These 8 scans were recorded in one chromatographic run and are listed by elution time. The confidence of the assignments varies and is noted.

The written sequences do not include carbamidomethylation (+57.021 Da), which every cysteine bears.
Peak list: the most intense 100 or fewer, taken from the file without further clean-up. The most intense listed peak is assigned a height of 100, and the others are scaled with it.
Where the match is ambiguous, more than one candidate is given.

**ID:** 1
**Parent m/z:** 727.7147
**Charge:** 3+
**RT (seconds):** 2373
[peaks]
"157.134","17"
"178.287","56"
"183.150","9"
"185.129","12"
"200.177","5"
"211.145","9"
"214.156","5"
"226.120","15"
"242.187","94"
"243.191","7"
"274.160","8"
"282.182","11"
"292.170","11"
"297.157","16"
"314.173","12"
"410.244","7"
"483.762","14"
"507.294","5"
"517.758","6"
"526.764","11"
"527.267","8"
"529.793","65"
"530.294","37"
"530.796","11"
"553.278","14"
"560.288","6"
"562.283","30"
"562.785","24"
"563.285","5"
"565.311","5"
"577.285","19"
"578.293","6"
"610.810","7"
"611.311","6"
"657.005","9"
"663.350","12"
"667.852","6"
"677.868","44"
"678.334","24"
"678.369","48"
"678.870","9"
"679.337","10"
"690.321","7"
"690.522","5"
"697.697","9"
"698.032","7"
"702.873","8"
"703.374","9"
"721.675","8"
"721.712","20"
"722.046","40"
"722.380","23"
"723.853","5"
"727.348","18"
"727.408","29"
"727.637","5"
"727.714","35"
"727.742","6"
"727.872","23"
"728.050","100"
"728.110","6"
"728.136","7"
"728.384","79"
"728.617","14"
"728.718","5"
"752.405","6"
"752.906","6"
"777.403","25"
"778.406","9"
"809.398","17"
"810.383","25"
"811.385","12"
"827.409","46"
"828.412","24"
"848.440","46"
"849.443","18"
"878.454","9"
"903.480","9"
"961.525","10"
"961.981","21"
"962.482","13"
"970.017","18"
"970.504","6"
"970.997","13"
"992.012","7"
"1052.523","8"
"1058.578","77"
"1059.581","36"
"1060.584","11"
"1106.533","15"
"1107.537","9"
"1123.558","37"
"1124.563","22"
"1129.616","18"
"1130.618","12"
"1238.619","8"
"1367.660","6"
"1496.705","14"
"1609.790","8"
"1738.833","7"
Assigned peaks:
| m/z | ion |
|---|---|
| 157.134 | int. LA-CO |
| 183.150 | int. PL-CO |
| 185.129 | int. LA |
| 211.145 | int. PL |
| 214.156 | a2 |
| 226.120 | int. PQ |
| 282.182 | int. APL |
| 297.157 | int. PQA |
| 410.244 | int. QAPL |
| 507.294 | int. PQAPL |
| 517.758 | b9-H2O(2+) |
| 526.764 | b9(2+) |
| 527.267 | b9(2+) iso1 |
| 529.793 | y10(2+) |
| 530.294 | y10(2+) iso1 |
| 530.796 | y10(2+) iso2 |
| 553.278 | b10-H2O(2+) |
| 562.283 | b10(2+) |
| 562.785 | b10(2+) iso1 |
| 563.285 | b10(2+) iso2 |
| 565.311 | y11(2+) |
| 577.285 | y5 |
| 578.293 | y5 iso1 |
| 610.810 | b11(2+) |
| 611.311 | b11(2+) iso1 |
| 677.868 | y13(2+) |
| 678.334 | y6 |
| 678.369 | y13(2+) iso1 |
| 678.870 | y13(2+) iso2 |
| 679.337 | y6 iso1 |
| 702.873 | b13(2+) |
| 703.374 | b13(2+) iso1 |
| 721.712 | precursor-H2O(3+) |
| 722.046 | precursor-NH3(3+) |
| 722.380 | precursor-NH3(3+) iso1 |
| 727.714 | precursor(3+) |
| 752.405 | b14(2+) |
| 752.906 | b14(2+) iso1 |
| 777.403 | y7 |
| 778.406 | y7 iso1 |
| 809.398 | b7-H2O |
| 810.383 | b7-NH3 |
| 811.385 | b7-NH3 iso1 |
| 827.409 | b7 |
| 828.412 | b7 iso1 |
| 848.440 | y8 |
| 849.443 | y8 iso1 |
| 961.525 | y9 |
| 961.981 | y18-NH3(2+) |
| 962.482 | y18-NH3(2+) iso1 |
| 970.504 | y18(2+) |
| 1052.523 | b9 |
| 1058.578 | y10 |
| 1059.581 | y10 iso1 |
| 1060.584 | y10 iso2 |
| 1106.533 | b10-NH3 |
| 1107.537 | b10-NH3 iso1 |
| 1123.558 | b10 |
| 1124.563 | b10 iso1 |
| 1129.616 | y11 |
| 1130.618 | y11 iso1 |
Best match: QIYEHGVPQAPLAVTGETE[Methyl]K, 0.80; or QIYEHGVPQAPLAVTGE[Methyl]TEK, 0.10
Localization is not certain.
Protein match: DNA gyrase subunit B (gyrB, P0AES7)
Protein's organism: Escherichia coli

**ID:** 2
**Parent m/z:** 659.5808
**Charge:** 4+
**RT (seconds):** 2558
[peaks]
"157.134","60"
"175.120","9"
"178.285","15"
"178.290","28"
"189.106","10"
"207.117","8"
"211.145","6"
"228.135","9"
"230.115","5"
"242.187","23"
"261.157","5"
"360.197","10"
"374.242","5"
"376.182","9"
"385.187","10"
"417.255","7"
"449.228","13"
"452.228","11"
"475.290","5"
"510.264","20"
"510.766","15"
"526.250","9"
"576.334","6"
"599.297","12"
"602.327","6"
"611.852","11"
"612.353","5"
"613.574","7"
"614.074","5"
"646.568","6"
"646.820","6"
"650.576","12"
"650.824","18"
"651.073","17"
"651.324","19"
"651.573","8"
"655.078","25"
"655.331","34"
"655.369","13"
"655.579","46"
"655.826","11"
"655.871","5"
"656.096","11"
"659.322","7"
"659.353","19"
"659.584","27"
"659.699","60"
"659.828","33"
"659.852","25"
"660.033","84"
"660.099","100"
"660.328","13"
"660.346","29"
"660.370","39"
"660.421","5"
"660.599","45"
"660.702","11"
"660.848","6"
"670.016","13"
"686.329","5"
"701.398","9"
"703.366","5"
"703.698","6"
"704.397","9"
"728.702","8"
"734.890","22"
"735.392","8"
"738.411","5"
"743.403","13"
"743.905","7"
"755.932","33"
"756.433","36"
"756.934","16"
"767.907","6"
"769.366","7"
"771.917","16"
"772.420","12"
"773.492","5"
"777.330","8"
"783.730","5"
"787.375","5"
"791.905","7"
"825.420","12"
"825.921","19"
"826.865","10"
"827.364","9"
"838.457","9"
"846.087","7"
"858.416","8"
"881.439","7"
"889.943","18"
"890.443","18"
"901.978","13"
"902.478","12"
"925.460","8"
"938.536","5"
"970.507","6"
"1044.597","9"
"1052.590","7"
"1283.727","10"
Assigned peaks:
| m/z | ion |
|---|---|
| 175.120 | y1 |
| 385.187 | b7-H2O(2+) |
| 452.228 | b4 |
| 576.334 | y10(2+) |
| 599.297 | b5 |
| 602.327 | y5 |
| 611.852 | y11(2+) |
| 612.353 | y11(2+) iso1 |
| 655.078 | precursor-H2O(4+) |
| 655.331 | precursor-H2O(4+) iso1 |
| 655.369 | y12(2+) |
| 655.579 | precursor-H2O(4+) iso2 |
| 655.826 | precursor-H2O(4+) iso3 |
| 655.871 | y12(2+) iso1 |
| 659.584 | precursor(4+) |
| 686.329 | b6 |
| 701.398 | y6 |
| 728.702 | y20(3+) |
| 767.907 | y14-NH3(2+) |
| 769.366 | b7-H2O |
| 787.375 | b7 |
| 838.457 | y7 |
| 858.416 | b8 |
| 1052.590 | y9 |
Best match: HSQVFSTAED[Dehydrated]NQSAVTIHVLQGER, 0.50; or HSQVFSTAE[Dehydrated]DNQSAVTIHVLQGER, 0.35
Localization is not certain.
Protein match: Chaperone protein DnaK (dnaK, P0A6Z0)
Protein's organism: Escherichia coli

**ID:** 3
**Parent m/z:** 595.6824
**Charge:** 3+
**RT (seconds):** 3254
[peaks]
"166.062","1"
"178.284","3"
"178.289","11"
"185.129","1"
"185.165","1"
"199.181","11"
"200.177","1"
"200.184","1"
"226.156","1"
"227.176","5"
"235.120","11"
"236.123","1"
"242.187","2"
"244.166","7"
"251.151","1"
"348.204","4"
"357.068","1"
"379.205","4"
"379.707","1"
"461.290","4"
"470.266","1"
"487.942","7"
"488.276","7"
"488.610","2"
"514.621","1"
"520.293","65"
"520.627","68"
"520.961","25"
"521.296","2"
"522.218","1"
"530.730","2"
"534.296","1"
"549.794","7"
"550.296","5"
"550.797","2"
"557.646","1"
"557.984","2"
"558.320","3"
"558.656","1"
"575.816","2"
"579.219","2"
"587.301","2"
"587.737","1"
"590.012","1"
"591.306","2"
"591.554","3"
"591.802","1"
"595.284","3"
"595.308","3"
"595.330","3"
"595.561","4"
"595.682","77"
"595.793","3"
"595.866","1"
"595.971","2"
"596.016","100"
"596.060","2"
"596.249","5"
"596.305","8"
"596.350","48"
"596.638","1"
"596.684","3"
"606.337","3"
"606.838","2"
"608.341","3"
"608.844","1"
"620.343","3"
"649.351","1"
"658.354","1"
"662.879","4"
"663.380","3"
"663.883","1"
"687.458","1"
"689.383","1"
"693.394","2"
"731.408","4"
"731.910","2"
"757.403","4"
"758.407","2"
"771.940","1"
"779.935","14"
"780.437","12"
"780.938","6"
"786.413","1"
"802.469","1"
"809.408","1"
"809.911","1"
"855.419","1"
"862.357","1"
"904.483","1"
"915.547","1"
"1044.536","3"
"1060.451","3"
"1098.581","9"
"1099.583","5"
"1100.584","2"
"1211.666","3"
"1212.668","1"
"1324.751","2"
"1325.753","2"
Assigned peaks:
| m/z | ion |
|---|---|
| 199.181 | a2 |
| 200.184 | a2 iso1 |
| 226.156 | y2-H2O |
| 227.176 | b2 |
| 244.166 | y2 |
| 348.204 | int. LPH |
| 379.205 | y6(2+) |
| 379.707 | y6(2+) iso1 |
| 461.290 | b4 |
| 487.942 | y12(3+) |
| 488.276 | y12(3+) iso1 |
| 488.610 | y12(3+) iso2 |
| 520.293 | y13(3+) |
| 520.627 | y13(3+) iso1 |
| 520.961 | y13(3+) iso2 |
| 521.296 | y13(3+) iso3 |
| 549.794 | y9(2+) |
| 550.296 | y9(2+) iso1 |
| 550.797 | y9(2+) iso2 |
| 557.984 | y14(3+) |
| 558.320 | y14(3+) iso1 |
| 558.656 | y14(3+) iso2 |
| 590.012 | precursor-NH3(3+) |
| 595.682 | precursor(3+) |
| 606.337 | y10(2+) |
| 606.838 | y10(2+) iso1 |
| 620.343 | y5 |
| 662.879 | y11(2+) |
| 663.380 | y11(2+) iso1 |
| 663.883 | y11(2+) iso2 |
| 687.458 | b6 |
| 689.383 | int. PHIIPM |
| 731.408 | y12(2+) |
| 731.910 | y12(2+) iso1 |
| 757.403 | y6 |
| 758.407 | y6 iso1 |
| 779.935 | y13(2+) |
| 780.437 | y13(2+) iso1 |
| 780.938 | y13(2+) iso2 |
| 915.547 | b8 |
| 1098.581 | y9 |
| 1099.583 | y9 iso1 |
| 1100.584 | y9 iso2 |
| 1211.666 | y10 |
| 1212.668 | y10 iso1 |
| 1324.751 | y11 |
| 1325.753 | y11 iso1 |
Best match: LLPHIIPMLHQTFPK, 0.99
Mass error: +4.6 ppm
Explained intensity: 60%
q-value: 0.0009
Protein match: Hydrogen peroxide-inducible genes activator (oxyR, P0ACQ6)
Protein's organism: Escherichia coli
Peptide ends: one end was not made by the enzyme

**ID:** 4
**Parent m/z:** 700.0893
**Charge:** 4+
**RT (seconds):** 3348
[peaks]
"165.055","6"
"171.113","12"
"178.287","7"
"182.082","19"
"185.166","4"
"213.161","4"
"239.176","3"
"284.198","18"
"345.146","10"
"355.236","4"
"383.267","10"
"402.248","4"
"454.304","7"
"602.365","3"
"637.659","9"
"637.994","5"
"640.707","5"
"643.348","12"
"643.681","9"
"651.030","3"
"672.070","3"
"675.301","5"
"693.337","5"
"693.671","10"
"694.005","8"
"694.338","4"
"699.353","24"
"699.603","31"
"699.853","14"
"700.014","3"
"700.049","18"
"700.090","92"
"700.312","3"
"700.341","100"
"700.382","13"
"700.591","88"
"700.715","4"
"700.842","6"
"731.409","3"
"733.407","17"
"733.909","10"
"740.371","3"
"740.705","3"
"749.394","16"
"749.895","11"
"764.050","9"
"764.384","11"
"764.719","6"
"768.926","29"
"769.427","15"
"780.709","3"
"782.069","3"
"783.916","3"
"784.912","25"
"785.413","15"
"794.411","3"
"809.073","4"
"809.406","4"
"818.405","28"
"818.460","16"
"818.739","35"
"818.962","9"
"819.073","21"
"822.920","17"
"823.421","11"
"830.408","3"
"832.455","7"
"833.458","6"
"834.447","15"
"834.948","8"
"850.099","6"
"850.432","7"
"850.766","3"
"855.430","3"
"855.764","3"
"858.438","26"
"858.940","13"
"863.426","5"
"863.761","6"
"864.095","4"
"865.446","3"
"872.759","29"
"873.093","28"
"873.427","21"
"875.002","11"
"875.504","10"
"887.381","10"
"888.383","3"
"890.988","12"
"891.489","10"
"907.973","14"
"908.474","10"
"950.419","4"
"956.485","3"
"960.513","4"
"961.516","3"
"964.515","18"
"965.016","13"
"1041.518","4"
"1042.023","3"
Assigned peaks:
| m/z | ion |
|---|---|
| 182.082 | y1 |
| 345.146 | y2 |
| 637.659 | y16(3+) |
| 637.994 | y16(3+) iso1 |
| 675.301 | b6 |
| 700.090 | precursor(4+) |
| 700.341 | precursor(4+) iso1 |
| 700.591 | precursor(4+) iso2 |
| 700.842 | precursor(4+) iso3 |
| 740.371 | b20(3+) |
| 740.705 | b20(3+) iso1 |
| 764.050 | b21(3+) |
| 764.384 | b21(3+) iso1 |
| 764.719 | b21(3+) iso2 |
| 818.405 | b22(3+) |
| 818.739 | b22(3+) iso1 |
| 819.073 | b22(3+) iso2 |
| 830.408 | b15-H2O(2+) |
| 872.759 | b23(3+) |
| 873.093 | b23(3+) iso1 |
| 873.427 | b23(3+) iso2 |
| 887.381 | b8 |
| 888.383 | b8 iso1 |
| 950.419 | y7 |
| 1041.518 | b19(2+) |
| 1042.023 | b19(2+) iso1 |
Best match: LPYGDEPDPITHLQTVAPHHAYYY, 0.99
Mass error: +3.5 ppm
Explained intensity: 45%
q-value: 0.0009
Protein match: Uncharacterized protein YjjI (yjjI, P37342)
Protein's organism: Escherichia coli
Peptide ends: one end was not made by the enzyme

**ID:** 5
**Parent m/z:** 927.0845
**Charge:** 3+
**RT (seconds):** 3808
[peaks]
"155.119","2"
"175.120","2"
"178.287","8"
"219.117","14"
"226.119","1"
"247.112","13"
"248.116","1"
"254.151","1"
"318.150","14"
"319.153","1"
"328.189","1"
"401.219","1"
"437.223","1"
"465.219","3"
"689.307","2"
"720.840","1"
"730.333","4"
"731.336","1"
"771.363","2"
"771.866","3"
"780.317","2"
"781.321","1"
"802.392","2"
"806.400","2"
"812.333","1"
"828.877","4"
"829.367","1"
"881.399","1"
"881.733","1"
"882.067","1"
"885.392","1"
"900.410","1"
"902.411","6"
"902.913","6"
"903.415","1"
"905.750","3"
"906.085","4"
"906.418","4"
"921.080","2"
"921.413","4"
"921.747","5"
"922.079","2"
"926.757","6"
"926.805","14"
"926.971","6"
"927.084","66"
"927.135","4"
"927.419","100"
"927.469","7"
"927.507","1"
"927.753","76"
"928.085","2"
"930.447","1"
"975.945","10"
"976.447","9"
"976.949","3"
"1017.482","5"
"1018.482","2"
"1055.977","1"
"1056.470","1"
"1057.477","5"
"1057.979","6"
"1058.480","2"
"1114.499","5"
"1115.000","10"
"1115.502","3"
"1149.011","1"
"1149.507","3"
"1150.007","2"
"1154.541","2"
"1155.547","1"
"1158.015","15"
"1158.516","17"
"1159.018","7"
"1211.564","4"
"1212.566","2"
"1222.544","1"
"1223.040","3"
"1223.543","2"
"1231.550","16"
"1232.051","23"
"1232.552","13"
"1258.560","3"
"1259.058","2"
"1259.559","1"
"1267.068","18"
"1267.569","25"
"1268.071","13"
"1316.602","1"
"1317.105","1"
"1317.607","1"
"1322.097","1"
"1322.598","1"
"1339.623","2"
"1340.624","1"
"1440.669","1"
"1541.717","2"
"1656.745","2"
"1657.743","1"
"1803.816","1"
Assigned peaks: none
Best match: no confident match

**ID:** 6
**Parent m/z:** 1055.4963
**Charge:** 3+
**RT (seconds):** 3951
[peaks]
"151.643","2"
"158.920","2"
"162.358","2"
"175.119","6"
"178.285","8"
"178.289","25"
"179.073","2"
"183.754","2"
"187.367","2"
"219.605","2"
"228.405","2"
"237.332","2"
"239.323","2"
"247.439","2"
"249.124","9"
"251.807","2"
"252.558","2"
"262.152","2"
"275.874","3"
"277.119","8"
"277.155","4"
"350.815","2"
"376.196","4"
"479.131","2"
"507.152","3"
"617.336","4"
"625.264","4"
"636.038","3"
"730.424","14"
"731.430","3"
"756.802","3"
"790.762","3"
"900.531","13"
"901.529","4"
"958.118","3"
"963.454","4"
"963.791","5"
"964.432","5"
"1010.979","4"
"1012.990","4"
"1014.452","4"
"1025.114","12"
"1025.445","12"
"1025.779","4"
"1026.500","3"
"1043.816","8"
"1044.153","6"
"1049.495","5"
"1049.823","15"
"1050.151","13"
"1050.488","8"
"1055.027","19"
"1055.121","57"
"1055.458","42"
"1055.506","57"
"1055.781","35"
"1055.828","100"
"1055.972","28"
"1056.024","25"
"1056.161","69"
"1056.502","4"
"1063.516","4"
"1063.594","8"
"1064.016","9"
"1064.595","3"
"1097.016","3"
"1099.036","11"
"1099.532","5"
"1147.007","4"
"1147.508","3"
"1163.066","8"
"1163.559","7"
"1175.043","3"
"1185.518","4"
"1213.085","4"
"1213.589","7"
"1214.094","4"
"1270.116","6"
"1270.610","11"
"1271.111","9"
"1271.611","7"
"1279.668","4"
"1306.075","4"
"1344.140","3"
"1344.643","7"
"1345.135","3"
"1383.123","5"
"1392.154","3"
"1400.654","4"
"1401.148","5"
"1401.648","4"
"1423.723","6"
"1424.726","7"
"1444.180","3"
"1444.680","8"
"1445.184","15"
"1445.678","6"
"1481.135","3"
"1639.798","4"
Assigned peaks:
| m/z | ion |
|---|---|
| 175.119 | y1 |
| 249.124 | a2 |
| 262.152 | y2 |
| 277.119 | b2 |
| 376.196 | y3 |
| 617.336 | y5 |
| 625.264 | b5 |
| 730.424 | y6 |
| 731.430 | y6 iso1 |
| 900.531 | y8 |
| 901.529 | y8 iso1 |
| 963.454 | y26(3+) |
| 963.791 | y26(3+) iso1 |
| 1012.990 | y18(2+) |
| 1049.495 | precursor-H2O(3+) |
| 1049.823 | precursor-NH3(3+) |
| 1050.151 | precursor-NH3(3+) iso1 |
| 1050.488 | precursor-NH3(3+) iso2 |
| 1063.516 | y19(2+) |
| 1063.594 | y9 |
| 1064.016 | y19(2+) iso1 |
| 1064.595 | y9 iso1 |
| 1099.036 | y20(2+) |
| 1099.532 | y20(2+) iso1 |
| 1163.066 | y21(2+) |
| 1163.559 | y21(2+) iso1 |
| 1213.589 | y22(2+) |
| 1214.094 | y22(2+) iso1 |
| 1270.610 | y23(2+) |
| 1271.111 | y23(2+) iso1 |
| 1271.611 | y23(2+) iso2 |
| 1279.668 | y11 |
| 1344.140 | y24(2+) |
| 1344.643 | y24(2+) iso1 |
| 1345.135 | y24(2+) iso2 |
| 1392.154 | y25-H2O(2+) |
| 1423.723 | y13 |
| 1424.726 | y13 iso1 |
| 1444.680 | y26(2+) |
| 1445.184 | y26(2+) iso1 |
| 1445.678 | y26(2+) iso2 |
| 1639.798 | y15 |
Best match: FESNFNTQATNRN[Deamidated]TDGSTDYGILQINSR, 0.65; or FESNFNTQATN[Deamidated]RNTDGSTDYGILQINSR, 0.30
Localization is not certain.
Protein match: Lysozyme C (LYZ, P00698)
Protein's organism: Gallus gallus

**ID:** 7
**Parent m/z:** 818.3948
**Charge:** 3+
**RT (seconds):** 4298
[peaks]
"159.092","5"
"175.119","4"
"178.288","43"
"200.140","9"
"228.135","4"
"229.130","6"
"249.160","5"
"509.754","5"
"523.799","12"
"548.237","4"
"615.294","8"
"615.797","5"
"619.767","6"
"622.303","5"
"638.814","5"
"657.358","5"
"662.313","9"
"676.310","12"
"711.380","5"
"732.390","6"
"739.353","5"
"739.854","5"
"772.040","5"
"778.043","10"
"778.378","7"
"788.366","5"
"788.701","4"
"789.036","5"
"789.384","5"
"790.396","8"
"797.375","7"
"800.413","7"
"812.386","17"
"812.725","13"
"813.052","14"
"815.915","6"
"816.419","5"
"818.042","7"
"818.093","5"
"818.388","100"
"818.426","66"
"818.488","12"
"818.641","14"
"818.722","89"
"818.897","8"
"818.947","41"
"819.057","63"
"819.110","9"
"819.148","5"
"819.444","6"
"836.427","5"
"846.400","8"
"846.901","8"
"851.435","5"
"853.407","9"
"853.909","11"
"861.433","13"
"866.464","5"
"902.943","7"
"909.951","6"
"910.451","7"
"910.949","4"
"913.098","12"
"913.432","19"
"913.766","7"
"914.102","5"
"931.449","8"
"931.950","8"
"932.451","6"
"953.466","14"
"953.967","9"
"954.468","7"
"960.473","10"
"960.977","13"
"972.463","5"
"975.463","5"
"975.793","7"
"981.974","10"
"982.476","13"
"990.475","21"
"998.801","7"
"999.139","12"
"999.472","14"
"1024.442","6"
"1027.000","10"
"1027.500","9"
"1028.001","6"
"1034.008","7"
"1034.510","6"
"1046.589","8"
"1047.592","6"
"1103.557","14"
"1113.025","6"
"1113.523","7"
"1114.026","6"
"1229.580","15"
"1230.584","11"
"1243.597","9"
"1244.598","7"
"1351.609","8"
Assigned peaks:
| m/z | ion |
|---|---|
| 548.237 | b5 |
| 615.294 | y10(2+) |
| 615.797 | y10(2+) iso1 |
| 711.380 | y6 |
| 739.353 | y12(2+) |
| 739.854 | y12(2+) iso1 |
| 812.386 | precursor-H2O(3+) |
| 812.725 | precursor-H2O(3+) iso1 |
| 818.388 | precursor(3+) |
| 846.400 | y14(2+) |
| 846.901 | y14(2+) iso1 |
| 902.943 | y15(2+) |
| 953.466 | y16(2+) |
| 953.967 | y16(2+) iso1 |
| 954.468 | y16(2+) iso2 |
| 1027.000 | y17(2+) |
| 1027.500 | y17(2+) iso1 |
| 1028.001 | y17(2+) iso2 |
| 1229.580 | y10 |
| 1230.584 | y10 iso1 |
Best match: AGEE[Methyl]FTIDVTFPEEYHAENLK, 0.30; or AGE[Methyl]EFTIDVTFPEEYHAENLK, 0.25; or AGEEFTID[Methyl]VTFPEEYHAENLK, 0.20
Localization is not certain.

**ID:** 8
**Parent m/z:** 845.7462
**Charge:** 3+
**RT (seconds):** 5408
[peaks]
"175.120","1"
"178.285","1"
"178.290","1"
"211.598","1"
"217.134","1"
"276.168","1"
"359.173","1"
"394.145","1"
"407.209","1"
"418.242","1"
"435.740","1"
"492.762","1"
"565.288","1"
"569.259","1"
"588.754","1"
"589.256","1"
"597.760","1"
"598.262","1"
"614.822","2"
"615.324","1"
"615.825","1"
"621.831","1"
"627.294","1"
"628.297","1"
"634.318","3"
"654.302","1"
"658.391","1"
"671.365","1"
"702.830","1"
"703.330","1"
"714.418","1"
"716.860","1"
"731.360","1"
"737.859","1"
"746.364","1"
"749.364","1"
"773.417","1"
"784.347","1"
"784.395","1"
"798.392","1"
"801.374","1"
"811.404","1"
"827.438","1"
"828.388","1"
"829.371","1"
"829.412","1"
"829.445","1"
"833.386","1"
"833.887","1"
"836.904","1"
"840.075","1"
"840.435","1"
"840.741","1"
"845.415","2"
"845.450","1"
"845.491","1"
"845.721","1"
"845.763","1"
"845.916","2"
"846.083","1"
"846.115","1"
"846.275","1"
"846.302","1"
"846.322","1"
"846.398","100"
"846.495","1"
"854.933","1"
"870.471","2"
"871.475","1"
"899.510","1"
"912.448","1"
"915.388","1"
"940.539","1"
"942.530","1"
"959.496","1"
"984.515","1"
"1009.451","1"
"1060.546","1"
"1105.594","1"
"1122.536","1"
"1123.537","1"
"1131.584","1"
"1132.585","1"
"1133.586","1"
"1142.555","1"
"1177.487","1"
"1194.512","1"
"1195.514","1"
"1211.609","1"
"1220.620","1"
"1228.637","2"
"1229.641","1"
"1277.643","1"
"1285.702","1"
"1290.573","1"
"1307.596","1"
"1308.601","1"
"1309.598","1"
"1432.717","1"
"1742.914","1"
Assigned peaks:
| m/z | ion |
|---|---|
| 175.120 | y1 |
| 359.173 | int. PFN |
| 394.145 | int. MFD |
| 435.740 | y7(2+) |
| 492.762 | y8(2+) |
| 588.754 | b10-H2O(2+) |
| 589.256 | b10-H2O(2+) iso1 |
| 597.760 | b10(2+) |
| 598.262 | b10(2+) iso1 |
| 614.822 | y10(2+) |
| 615.324 | y10(2+) iso1 |
| 615.825 | y10(2+) iso2 |
| 654.302 | b11(2+) |
| 658.391 | y5 |
| 671.365 | y11(2+) |
| 702.830 | b12(2+) |
| 703.330 | b12(2+) iso1 |
| 773.417 | y6 |
| 784.347 | b7-NH3 |
| 801.374 | b7 |
| 833.386 | b14(2+) |
| 833.887 | b14(2+) iso1 |
| 840.075 | precursor-NH3(3+) |
| 870.471 | y7 |
| 871.475 | y7 iso1 |
| 915.388 | b8-NH3 |
| 984.515 | y8 |
| 1131.584 | y9 |
| 1132.585 | y9 iso1 |
| 1133.586 | y9 iso2 |
| 1177.487 | b10-NH3 |
| 1194.512 | b10 |
| 1195.514 | b10 iso1 |
| 1211.609 | y10-NH3 |
| 1228.637 | y10 |
| 1229.641 | y10 iso1 |
| 1290.573 | b11-NH3 |
| 1307.596 | b11 |
| 1308.601 | b11 iso1 |
| 1309.598 | b11 iso2 |
Best match: QFASHMVMFDLPFNPDLLEQR, 0.99
Mass error: +3.2 ppm
Explained intensity: 14%
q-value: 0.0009
Protein match: RNA polymerase-associated protein RapA (rapA, P60241)
Protein's organism: Escherichia coli
Peptide ends: one end was not made by the enzyme

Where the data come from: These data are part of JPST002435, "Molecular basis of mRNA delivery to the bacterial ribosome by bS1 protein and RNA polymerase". Sample from Escherichia coli. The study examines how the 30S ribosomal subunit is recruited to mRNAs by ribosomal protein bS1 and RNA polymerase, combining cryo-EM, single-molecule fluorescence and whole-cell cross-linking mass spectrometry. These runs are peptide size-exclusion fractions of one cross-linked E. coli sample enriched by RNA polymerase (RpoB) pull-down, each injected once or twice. Sample conditions: fraction: peptide SEC fraction 8. The protease here was trypsin. Fragmentation: HCD; instrument: Orbitrap Fusion Lumos.